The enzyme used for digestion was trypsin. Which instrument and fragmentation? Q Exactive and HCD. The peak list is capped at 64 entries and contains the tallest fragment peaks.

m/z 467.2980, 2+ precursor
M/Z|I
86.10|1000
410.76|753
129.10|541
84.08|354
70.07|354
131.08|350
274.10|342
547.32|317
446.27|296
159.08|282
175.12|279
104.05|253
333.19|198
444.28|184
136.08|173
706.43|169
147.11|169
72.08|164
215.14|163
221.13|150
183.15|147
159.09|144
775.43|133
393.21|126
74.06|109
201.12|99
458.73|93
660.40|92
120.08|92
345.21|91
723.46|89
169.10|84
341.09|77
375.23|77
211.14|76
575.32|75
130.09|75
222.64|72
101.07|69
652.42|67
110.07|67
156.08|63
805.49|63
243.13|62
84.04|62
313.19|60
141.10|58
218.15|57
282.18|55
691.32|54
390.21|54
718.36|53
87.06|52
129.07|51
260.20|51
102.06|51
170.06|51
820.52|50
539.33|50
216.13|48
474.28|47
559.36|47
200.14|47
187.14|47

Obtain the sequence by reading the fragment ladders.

At charge 2+, a precursor m/z of 467.2980 gives a neutral mass of 932.581 Da.

y ladder as read from the C-terminus, with water plus a proton (19.018) as the base:
y1 175.12: +156.10 = R
y ion 446.27: +271.15 = unidentified residues
y ion 706.43: +260.16 = possibly F + L/I (order not shown)
y ion 805.49: +99.06 = V
Last y -> MH+ (whole peptide): 128.10 = K

b fragments, read from the N-terminus, starting with one proton (1.007):
b ion 375.23: +374.22 = unidentified residues
b ion 559.36: +184.13 = possibly A + L/I (order not shown)
From the end of the b ladder to the whole peptide (MH+, less water): 356.22 = unidentified residues

Across the two ladders, b 375.23 to the complement of y 706.43: 147.06 = F
Across the two ladders, b 375.23 to the complement of y 446.27: 113.10 = L/I
Across the two ladders, b 559.36 to the complement of y 446.27: 71.03 = A
Across the two ladders, b 559.36 to the complement of y 175.12: 200.12 = possibly L/I + S, or T + V (order not shown)

The steps fix KVFLA<gap 200.12>R, where a mass stands for residues that they leave open. L = Leu or Ile.

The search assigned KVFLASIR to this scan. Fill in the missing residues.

200.12: SI, 200.116 by calculation
Calculated mass 932.581 Da; observed 932.581 Da.

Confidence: probable
Assignments:
Imm-V: 72.08
Imm-K-NH3: 84.08
Imm-L/I: 86.10
Imm-F: 120.08
y1: 175.12
b2-NH3: 211.14
b3: 375.23
y4: 446.27
b5: 559.36
y6: 706.43
y7: 805.49